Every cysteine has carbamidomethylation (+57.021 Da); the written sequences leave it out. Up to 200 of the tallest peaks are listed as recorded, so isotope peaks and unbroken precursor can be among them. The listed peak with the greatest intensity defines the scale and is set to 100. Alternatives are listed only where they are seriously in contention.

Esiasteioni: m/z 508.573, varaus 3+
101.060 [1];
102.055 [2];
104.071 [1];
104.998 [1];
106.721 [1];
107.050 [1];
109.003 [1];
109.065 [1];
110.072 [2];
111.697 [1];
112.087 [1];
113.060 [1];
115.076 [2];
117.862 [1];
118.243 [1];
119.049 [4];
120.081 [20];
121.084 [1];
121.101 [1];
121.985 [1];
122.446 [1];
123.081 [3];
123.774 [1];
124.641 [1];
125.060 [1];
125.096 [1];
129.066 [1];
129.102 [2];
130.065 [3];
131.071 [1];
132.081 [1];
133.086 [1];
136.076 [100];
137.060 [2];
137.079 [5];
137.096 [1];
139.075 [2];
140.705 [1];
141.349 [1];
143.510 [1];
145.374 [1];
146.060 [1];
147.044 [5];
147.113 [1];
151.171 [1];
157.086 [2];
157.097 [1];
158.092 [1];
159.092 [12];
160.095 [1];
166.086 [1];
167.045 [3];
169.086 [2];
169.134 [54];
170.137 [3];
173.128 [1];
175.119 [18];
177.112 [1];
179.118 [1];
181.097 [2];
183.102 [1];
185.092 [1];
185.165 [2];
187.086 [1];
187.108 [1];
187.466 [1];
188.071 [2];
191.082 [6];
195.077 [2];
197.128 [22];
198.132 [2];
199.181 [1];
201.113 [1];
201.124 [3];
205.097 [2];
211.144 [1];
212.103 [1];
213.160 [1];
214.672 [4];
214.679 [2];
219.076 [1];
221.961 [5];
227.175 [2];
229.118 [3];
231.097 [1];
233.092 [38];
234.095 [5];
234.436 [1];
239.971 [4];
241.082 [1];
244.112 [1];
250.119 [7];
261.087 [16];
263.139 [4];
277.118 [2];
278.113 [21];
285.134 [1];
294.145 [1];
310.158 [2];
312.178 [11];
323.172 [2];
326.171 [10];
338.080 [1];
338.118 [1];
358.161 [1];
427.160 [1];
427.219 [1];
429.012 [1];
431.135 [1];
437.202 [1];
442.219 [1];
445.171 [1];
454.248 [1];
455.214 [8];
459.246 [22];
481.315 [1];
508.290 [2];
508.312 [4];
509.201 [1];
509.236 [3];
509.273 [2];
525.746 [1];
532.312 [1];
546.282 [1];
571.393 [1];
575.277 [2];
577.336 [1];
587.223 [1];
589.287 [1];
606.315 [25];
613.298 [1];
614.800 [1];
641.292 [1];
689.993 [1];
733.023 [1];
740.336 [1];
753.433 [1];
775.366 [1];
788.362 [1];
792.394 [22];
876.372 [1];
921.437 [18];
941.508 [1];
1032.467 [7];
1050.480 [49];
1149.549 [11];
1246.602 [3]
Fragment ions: 175.119 -> y1 | 312.178 -> y2 | 459.246 -> y3 | 606.315 -> y4 | 792.394 -> y5 | 921.437 -> y6 | 1050.480 -> y7 | 525.746 -> y7++ | 1149.549 -> y8 | 575.277 -> y8++ | 1246.602 -> y9 | 278.113 -> b2 | 158.092 -> y1-NH3 | 442.219 -> y3-NH3 | 589.287 -> y4-NH3 | 775.366 -> y5-NH3 | 1032.467 -> y7-H2O | 614.800 -> y9-H2O++ | 261.087 -> b2-NH3 | 250.119 -> a2 | 169.134 -> internal PV-CO | 197.128 -> internal PV | 201.124 -> internal VE-CO | 212.103 -> internal NP | 229.118 -> internal VE | 285.134 -> internal FH | 326.171 -> internal PVE | 358.161 -> internal VEE | 427.160 -> internal EEW-H2O | 445.171 -> internal EEW | 455.214 -> internal PVEE | 641.292 -> internal PVEEW | 788.362 -> internal PVEEWF | 102.055 -> imm(E) | 110.072 -> imm(H) | 112.087 -> imm(R-NH3) | 120.081 -> imm(F) | 136.076 -> imm(Y) | 159.092 -> imm(W) | 121.084 -> imm(F) 13C | 137.079 -> imm(Y) 13C | 160.095 -> imm(W) 13C | 170.137 -> internal PV-CO 13C | 198.132 -> internal PV 13C
Possible identities:
  YNPVEEWFFHR (99%)
Calculated monoisotopic mass: 1522.6993 Da; Intensity explained: 74%; Bonds covered: 9 of 10; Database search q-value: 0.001

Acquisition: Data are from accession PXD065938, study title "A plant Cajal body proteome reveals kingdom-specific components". Source species: Nicotiana benthamiana. Sample conditions: material: leaf; extract: streptavidin-enriched biotinylated proteins; treatment: biotin labelling; method: Q Exactive HF, top7; pooled peak list. enzyme=trypsin. Fragment m/z values are singly charged equivalents where a charge could be assigned, and as recorded otherwise.